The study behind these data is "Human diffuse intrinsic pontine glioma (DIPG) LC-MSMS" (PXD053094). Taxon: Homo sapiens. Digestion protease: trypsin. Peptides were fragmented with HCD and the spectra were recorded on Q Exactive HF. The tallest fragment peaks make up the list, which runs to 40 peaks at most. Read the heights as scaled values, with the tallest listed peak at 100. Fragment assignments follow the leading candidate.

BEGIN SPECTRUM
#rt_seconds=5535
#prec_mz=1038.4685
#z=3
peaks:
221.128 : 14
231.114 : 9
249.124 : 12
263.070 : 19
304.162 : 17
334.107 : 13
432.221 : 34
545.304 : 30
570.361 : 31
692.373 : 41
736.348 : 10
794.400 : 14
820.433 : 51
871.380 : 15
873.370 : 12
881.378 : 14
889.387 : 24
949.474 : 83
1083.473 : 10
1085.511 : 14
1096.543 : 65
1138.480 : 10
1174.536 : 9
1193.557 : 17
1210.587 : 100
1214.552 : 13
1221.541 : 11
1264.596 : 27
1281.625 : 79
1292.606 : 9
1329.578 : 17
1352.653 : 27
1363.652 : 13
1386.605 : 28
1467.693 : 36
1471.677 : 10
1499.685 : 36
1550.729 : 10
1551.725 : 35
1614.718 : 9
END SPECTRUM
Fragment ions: {"221.13": "a2", "231.11": "b2-H2O", "249.12": "b2", "263.07": "int(M[Oxidation]D)", "304.16": "y2", "334.11": "int(M[Oxidation]DA)", "432.22": "y3", "545.30": "y4", "692.37": "y5", "820.43": "y6", "871.38": "b7-H2O", "881.38": "b15++", "889.39": "b7", "949.47": "y7", "1085.51": "b9", "1096.54": "y8", "1138.48": "b20-H2O++", "1193.56": "y9-NH3", "1210.59": "y9", "1214.55": "b10", "1264.60": "y10-NH3", "1281.63": "y10", "1329.58": "b11", "1352.65": "y11", "1386.61": "b12", "1467.69": "y12", "1499.69": "b13", "1550.73": "y13-CH4SO", "1614.72": "y13"}
Proposed sequence: FTLDC[Propionamide]THPVEDGIM[Oxidation]DAANFEQFLQER (prob. 0.99)
Modifications: propionamide on C5 and oxidation on M14 | Mass error: -2.2 ppm | Intensity explained: 84% | Backbone bonds with an ion: 18 of 25 | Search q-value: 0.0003 | From protein: Large ribosomal subunit protein eL22 (RPL22, P35268) | Precursor neutral mass: 3112.384 Da